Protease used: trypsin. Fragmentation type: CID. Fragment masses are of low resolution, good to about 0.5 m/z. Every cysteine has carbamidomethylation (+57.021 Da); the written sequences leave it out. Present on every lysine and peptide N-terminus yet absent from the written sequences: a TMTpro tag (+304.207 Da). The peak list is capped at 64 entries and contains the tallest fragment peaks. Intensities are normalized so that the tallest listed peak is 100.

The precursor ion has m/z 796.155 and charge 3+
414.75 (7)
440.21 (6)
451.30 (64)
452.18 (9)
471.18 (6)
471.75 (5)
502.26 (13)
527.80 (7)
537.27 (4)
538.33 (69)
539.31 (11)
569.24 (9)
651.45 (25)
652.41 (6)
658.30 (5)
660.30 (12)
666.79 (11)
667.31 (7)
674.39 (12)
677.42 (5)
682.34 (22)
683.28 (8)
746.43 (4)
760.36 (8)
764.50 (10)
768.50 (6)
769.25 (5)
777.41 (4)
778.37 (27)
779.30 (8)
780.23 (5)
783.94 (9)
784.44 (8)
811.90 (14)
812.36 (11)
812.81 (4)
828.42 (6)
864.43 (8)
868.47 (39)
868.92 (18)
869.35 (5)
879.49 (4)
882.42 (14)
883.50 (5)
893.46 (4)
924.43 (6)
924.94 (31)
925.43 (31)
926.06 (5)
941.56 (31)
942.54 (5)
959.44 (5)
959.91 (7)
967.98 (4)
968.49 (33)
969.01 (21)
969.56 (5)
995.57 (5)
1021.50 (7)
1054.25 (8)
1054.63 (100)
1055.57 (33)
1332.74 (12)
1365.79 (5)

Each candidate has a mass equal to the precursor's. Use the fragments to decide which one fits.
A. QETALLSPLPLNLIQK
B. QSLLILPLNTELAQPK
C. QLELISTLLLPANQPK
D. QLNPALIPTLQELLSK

Selected: D, QLNPALIPTLQELLSK. Matching b and y ions: 1 for A, 3 for B, 1 for C and 15 for D.

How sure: confident
Assigned peaks:
| m/z | ion |
|---|---|
| 451.30 | y_1+ |
| 452.18 | y_1+ M+1 |
| 538.33 | y_2+ |
| 539.31 | y_2+ M+1 |
| 651.45 | y_3+ |
| 652.41 | y_3+ M+1 |
| 660.30 | b_3+ |
| 666.79 | y_9++ |
| 674.39 | b_10-H2O++ |
| 746.43 | y_4-H2O+ |
| 764.50 | y_4+ |
| 811.90 | b_12++ |
| 828.42 | b_5+ |
| 864.43 | y_13++ |
| 868.47 | b_13++ |
| 893.46 | y_5+ |
| 924.43 | b_6-NH3+ |
| 925.43 | b_14++ |
| 941.56 | b_6+ |
| 942.54 | b_6+ M+1 |
| 968.49 | b_15++ |
| 1021.50 | y_6+ |
| 1054.63 | b_7+ |
| 1055.57 | b_7+ M+1 |
| 1332.74 | y_9+ |
| 1365.79 | b_10+ |